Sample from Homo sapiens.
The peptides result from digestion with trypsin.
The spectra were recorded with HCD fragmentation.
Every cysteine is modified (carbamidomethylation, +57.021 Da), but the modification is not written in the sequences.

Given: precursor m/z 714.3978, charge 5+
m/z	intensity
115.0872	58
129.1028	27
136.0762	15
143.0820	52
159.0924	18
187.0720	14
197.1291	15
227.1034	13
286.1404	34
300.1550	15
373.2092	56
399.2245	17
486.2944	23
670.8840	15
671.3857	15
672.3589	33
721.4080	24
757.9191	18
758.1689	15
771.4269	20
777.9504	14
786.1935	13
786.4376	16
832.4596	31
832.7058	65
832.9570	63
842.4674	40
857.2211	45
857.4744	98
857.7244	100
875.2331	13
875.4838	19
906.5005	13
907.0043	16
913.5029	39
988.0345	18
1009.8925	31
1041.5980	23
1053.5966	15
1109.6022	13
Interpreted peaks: 115.0872: a2+, 373.2092: y3+, 143.0820: b2+, 842.4674: y8+, 913.5029: y9+, 286.1404: int(VGE), 672.3589: y6+, 1009.8925: y26+++, 129.1028: y1-H2O+, 721.4080: y13++, 486.2944: y4+, 1041.5980: y10+, 771.4269: y7+, 159.0924: imm W, 988.0345: y17++, 399.2245: int(VGEL), 907.0043: y16++ iso1, 671.3857: y12++ iso1, 670.8840: y12++, 136.0762: imm Y, 300.1550: int(GEL), 777.9504: y14++, 187.0720: int(GE), 906.5005: y16++, 1109.6022: y29+++, 227.1034: int(PE)
Proposed peptides:
1. AAVGELPEKSKLQEIYQELTWLKAAVGELPEK, 0.90
Formula: C163H263N39O50
Calculated mass: 3566.9236 Da
Error: +8.1 ppm
Bonds covered: 15 of 31
Source protein: CD209 antigen (CD209, Q9NNX6)
Location: 132-163
Organism: Homo sapiens
Precursor neutral mass: 3566.953 Da
Order not fixed by the main ion series: G4-L6, P7-I15, Q17-E18, W21-L22, G27-E28, P30-K32